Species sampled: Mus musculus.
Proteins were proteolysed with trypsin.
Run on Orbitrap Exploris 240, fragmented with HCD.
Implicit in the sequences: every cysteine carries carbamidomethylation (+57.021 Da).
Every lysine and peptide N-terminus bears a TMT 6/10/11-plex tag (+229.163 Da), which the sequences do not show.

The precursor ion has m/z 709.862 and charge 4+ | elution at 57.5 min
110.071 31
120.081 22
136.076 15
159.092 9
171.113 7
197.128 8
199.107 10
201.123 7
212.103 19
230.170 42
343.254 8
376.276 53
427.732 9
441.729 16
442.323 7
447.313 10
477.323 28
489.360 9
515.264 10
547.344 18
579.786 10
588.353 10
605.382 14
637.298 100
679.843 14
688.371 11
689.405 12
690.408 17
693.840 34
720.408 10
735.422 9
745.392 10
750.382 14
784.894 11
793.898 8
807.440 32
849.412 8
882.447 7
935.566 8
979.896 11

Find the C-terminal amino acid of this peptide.
It is lysine (K).

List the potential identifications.
1. ELTDGHFEDILSENSISDQTK	near certain, 98%

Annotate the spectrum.
110.07 (Imm-H), 120.08 (Imm-F), 201.12 (int(LS)), 230.17 (tag ion), 376.28 (y1+), 441.73 (b6++), 477.32 (y2+), 515.26 (b7++), 579.79 (b8++), 588.35 (y3-NH3+), 605.38 (y3+), 637.30 (b9++), 688.37 (b4+), 693.84 (b10++), 720.41 (y4+), 745.39 (b5+), 750.38 (b11++), 784.89 (b12-H2O++), 793.90 (b12++), 807.44 (y5+), 849.41 (b13-H2O++), 882.45 (b6+)

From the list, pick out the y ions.
y1, y2, y3, y4 and y5.

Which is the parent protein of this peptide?
Serpin B5 (Serpinb5, P70124), residues 138 to 158.

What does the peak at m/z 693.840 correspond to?
That peak, m/z 693.840, is b10++: the first 10 residues (ELTDGHFEDI), charge 2+.

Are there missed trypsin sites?
No site was missed.